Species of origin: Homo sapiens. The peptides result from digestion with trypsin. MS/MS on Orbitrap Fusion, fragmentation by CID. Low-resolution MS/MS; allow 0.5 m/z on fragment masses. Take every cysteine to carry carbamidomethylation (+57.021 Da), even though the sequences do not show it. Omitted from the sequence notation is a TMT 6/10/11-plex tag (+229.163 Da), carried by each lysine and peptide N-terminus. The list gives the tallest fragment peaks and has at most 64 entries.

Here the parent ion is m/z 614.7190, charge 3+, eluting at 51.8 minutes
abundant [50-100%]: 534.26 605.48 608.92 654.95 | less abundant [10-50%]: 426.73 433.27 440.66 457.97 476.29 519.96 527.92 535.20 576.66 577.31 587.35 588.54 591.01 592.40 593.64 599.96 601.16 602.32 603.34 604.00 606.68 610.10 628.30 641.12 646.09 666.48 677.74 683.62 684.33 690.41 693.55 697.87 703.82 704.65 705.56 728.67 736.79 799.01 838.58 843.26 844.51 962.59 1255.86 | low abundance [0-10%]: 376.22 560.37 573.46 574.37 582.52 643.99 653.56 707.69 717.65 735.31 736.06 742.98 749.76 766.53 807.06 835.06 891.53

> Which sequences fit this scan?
{"KPPVASNGVTGK": 0.99}

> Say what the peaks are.
m/z 376.22: y1
m/z 433.27: y2
m/z 476.29: b5(2+)
m/z 519.96: b6(2+)
m/z 534.26: y3
m/z 535.20: y3 M+1
m/z 587.35: b1
m/z 588.54: b1 M+1
m/z 605.48: b8(2+)
m/z 608.92: parent-H2O(3+)
m/z 628.30: y11(2+)
m/z 654.95: b9(2+)
m/z 666.48: b2-H2O
m/z 684.33: b2
m/z 690.41: y5
m/z 705.56: b10(2+)
m/z 891.53: y7
m/z 962.59: y8
m/z 1255.86: y11

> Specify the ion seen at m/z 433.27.
What appears at m/z 433.27 is y2, namely the last 2 residues (GK), charge 1+.

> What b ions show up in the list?
b1, b2, b5, b6, b8, b9 and b10.

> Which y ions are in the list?
y1, y2, y3, y5, y7, y8 and y11.